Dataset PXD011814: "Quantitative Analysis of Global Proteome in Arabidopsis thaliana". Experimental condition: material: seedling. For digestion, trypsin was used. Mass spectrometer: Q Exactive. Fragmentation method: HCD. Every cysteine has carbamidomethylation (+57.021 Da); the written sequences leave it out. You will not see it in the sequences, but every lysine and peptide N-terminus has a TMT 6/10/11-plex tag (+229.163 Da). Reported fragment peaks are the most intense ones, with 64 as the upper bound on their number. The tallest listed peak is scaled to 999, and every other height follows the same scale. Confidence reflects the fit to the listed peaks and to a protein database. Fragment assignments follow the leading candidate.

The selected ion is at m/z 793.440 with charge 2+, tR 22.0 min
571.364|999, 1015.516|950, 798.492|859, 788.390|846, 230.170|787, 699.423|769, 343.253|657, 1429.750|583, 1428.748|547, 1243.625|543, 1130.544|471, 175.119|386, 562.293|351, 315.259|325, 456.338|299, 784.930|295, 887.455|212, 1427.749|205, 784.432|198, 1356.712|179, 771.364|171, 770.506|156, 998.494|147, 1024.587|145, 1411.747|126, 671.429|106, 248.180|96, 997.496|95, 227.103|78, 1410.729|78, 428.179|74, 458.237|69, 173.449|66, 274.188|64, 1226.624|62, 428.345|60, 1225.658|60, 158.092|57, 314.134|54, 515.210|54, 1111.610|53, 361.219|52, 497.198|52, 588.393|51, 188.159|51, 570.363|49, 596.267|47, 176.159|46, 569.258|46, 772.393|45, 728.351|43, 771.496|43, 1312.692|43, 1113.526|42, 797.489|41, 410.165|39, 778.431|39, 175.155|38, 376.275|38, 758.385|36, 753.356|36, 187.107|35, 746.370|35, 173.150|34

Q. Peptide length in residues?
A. 12 residues long.

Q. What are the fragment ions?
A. 571.364 b3 | 1015.516 y9 | 798.492 b5 | 788.390 y7 | 230.170 intact tag | 699.423 b4 | 343.253 b1 | 1243.625 y11 | 1130.544 y10 | 175.119 y1 | 562.293 y5 | 315.259 a1 | 456.338 b2 | 784.930 precursor-NH3^2+ | 887.455 y8 | 784.432 precursor-H2O^2+ | 771.364 y7-NH3 | 998.494 y9-NH3 | 1024.587 b7 | 671.429 a4 | 997.496 y9-H2O | 227.103 internal-PE | 428.179 internal-PESN | 458.237 y4-NH3 | 274.188 y2 | 428.345 a2 | 1225.658 b9 | 158.092 y1-NH3 | 314.134 internal-PES | 515.210 internal-PESNS | 1111.610 b8 | 361.219 y3 | 1312.692 b10 | 187.107 internal-SV

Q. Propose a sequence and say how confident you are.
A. LIDQVPESNSVR, very strong, 99%

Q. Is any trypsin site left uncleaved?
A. Zero missed sites.

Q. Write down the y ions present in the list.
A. y1, y2, y3, y5, y7, y8, y9, y10 and y11.

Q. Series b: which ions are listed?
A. b1, b2, b3, b4, b5, b7, b8, b9 and b10.

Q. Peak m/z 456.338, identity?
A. The ion b2 accounts for m/z 456.338: the first 2 residues (LI), charge 1+.